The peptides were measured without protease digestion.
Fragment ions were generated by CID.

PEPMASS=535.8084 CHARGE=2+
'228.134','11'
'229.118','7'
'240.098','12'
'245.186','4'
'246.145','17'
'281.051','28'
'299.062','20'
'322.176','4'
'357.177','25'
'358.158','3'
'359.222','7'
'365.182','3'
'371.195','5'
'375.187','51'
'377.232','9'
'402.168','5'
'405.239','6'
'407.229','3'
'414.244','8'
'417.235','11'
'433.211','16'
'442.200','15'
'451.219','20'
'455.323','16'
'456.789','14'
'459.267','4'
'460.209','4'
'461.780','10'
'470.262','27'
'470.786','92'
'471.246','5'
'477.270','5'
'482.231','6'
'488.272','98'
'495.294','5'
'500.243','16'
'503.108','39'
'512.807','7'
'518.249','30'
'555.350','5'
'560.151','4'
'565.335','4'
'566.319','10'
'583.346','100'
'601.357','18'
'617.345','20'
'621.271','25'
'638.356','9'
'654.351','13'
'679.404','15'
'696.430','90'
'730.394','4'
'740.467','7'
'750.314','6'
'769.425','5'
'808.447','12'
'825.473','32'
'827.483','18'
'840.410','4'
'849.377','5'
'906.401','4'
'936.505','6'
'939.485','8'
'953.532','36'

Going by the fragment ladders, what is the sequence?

Since the precursor at m/z 535.8084 has charge 2+, its neutral mass is 1069.602 Da.

The y series is read from the C-terminus and starts from water plus a proton (19.018):
y2 246.145: +227.127 = a gap consistent with A + R, or L/I + N, or Q + V
y3 375.187: +129.042 = E
y4 488.272: +113.085 = L/I
y5 601.357: +113.085 = L/I
y6 730.394: +129.037 = E
Interval from the last y ion to the full peptide (MH+): 340.22 = a gap, left open

b ladder from the N-terminus, baseline proton = 1.007:
b? 470.262: +469.255 = a gap, left open
b? 583.346: +113.084 = L/I
b? 696.430: +113.084 = L/I
b? 825.473: +129.043 = E
b? 953.532: +128.059 = Q
Remainder from the last b ion to MH+ minus water: 99.07 = V

Putting the steps together: <340.22>ELLEQV. This is not a full sequence. Each L may be isoleucine.

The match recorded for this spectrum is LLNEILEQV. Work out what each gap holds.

Gap 340.22 -> LLN (340.211)
Peptide mass: 1069.602 Da (calculated).

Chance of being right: 0.99
Peak annotations:
- 246.145: y2
- 375.187: y3
- 488.272: y4
- 601.357: y5
- 730.394: y6
- 470.262: b4
- 583.346: b5
- 696.430: b6
- 825.473: b7
- 953.532: b8
- 228.134: y2-H2O
- 229.118: y2-NH3
- 357.177: y3-H2O
- 358.158: y3-NH3
- 471.246: y4-NH3
- 565.335: b5-H2O
- 566.319: b5-NH3
- 679.404: b6-NH3
- 808.447: b7-NH3
- 936.505: b8-NH3
- 555.350: a5
- 371.195: int. LEQ